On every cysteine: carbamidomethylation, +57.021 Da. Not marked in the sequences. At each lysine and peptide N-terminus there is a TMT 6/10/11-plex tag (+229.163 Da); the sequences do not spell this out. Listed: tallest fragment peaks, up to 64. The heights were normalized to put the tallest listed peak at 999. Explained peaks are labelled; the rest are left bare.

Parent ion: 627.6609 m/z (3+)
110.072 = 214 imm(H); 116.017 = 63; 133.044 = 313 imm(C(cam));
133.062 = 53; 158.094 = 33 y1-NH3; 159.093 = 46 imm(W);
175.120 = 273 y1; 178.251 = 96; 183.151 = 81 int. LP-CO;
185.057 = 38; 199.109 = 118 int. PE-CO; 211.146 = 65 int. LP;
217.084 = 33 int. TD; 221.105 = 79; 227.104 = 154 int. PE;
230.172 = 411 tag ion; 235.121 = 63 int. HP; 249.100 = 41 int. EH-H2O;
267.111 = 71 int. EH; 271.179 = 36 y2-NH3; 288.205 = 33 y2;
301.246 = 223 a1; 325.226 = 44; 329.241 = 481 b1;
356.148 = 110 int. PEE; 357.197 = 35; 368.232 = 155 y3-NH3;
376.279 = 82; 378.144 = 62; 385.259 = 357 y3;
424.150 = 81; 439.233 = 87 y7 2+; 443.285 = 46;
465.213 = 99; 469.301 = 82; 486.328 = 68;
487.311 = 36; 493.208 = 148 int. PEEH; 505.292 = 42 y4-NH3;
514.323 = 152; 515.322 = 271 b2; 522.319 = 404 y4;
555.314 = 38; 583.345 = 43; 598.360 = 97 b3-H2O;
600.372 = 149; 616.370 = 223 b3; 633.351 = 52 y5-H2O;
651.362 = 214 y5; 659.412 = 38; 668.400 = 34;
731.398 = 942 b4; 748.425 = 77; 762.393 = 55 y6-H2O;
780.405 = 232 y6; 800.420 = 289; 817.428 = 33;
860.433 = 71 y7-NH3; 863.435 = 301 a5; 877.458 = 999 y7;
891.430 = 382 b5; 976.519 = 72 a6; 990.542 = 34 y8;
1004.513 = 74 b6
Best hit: VWTDCLPEEHPLR, probability 99%
Calculated monoisotopic mass: 1879.9454 Da
Backbone bonds with an ion: 12 of 12
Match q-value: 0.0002
Order taken from the database: none

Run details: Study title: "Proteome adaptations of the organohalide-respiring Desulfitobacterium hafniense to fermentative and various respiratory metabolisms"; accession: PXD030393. The sample was prepared from Desulfitobacterium hafniense DCB-2. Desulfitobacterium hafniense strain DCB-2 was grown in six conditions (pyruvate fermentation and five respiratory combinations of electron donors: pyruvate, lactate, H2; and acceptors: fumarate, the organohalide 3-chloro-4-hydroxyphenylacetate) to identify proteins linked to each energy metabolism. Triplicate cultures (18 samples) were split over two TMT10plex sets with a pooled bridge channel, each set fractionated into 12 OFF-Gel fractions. The digesting enzyme was trypsin. Instrument = Orbitrap Fusion Lumos; fragmentation = HCD.